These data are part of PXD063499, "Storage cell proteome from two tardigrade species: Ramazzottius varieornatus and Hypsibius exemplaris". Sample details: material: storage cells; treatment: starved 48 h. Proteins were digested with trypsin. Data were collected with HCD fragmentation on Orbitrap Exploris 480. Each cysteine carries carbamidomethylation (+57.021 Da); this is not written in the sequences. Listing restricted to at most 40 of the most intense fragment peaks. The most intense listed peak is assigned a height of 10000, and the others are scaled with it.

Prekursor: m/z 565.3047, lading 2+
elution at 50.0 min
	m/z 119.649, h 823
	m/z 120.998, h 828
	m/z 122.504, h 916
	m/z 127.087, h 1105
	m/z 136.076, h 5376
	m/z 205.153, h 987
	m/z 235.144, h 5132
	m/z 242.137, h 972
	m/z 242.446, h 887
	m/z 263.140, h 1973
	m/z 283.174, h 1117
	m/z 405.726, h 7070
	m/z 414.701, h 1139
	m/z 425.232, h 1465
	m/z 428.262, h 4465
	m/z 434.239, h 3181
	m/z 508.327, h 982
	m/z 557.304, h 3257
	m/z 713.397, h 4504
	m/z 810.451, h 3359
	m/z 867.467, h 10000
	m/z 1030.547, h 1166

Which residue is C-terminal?
R (arginine).

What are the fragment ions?
428.26 → y4
557.30 → y5 +E
713.40 → y7 +GV
810.45 → y8 +P
405.73 → y8++
867.47 → y9 +G
434.24 → y9++
1030.55 → y10 +Y
263.14 → b2 +VY
425.23 → y9-H2O++
235.14 → a2
136.08 → Y immonium

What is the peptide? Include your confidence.
1. VYGPGVEPGVR (prob. 0.99)

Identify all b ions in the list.
b2.

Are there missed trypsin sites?
Missed cleavages: none.

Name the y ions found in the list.
y4, y5, y7, y8, y9 and y10.

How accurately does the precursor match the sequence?
Calculated m/z 565.3037 implies an error of +1.8 ppm.